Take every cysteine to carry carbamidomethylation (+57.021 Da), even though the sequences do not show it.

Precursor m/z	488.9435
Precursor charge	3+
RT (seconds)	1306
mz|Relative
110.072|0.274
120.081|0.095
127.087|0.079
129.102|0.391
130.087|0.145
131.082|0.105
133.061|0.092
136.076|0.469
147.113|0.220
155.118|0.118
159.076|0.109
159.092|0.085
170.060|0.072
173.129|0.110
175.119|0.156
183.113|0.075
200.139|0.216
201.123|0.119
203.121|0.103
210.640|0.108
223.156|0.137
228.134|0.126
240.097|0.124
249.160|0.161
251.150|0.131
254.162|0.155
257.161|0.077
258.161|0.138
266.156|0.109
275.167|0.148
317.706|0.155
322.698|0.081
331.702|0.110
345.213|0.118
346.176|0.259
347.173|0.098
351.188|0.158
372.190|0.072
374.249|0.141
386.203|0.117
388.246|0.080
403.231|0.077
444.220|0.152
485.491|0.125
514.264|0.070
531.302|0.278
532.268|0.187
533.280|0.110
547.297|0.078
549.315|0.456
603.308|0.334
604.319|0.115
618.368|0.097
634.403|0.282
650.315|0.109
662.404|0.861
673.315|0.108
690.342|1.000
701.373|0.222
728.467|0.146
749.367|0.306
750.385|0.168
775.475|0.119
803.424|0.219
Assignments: 129.102 is y1-H2O; 130.087 is y1-NH3; 131.082 is internal SA-CO; 147.113 is y1; 159.076 is internal SA; 173.129 is internal LS-CO; 183.113 is internal LS-H2O; 201.123 is internal LS; 254.162 is b2; 257.161 is y2-H2O; 266.156 is b5-H2O++; 275.167 is y2; 322.698 is b6-H2O++; 331.702 is b6++; 386.203 is y3-NH3; 388.246 is b7++; 403.231 is y3; 514.264 is y4-H2O; 531.302 is b5-H2O; 532.268 is y4; 549.315 is b5; 603.308 is y5; 634.403 is a6; 662.404 is b6; 673.315 is y6-NH3; 690.342 is y6; 775.475 is b7; 803.424 is y7
Best match: PRPPTLLSAEQQK (confident, 99%)
PTMs: none
Molecular formula: C64H109N19O20
Theoretical neutral mass: 1463.8096 Da
Matched intensity: 54%
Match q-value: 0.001
Organism: Nezara viridula
Residues whose order the peaks leave open: P1-R2, P3-T5

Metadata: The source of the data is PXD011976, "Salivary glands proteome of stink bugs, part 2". In terms of species, the sample is from Nezara viridula. Recorded for this sample: material: salivary glands; sex and stage: mature female; extract: soluble protein extract, trypsin digest. The protease used was trypsin. Spectra from Q Exactive Plus.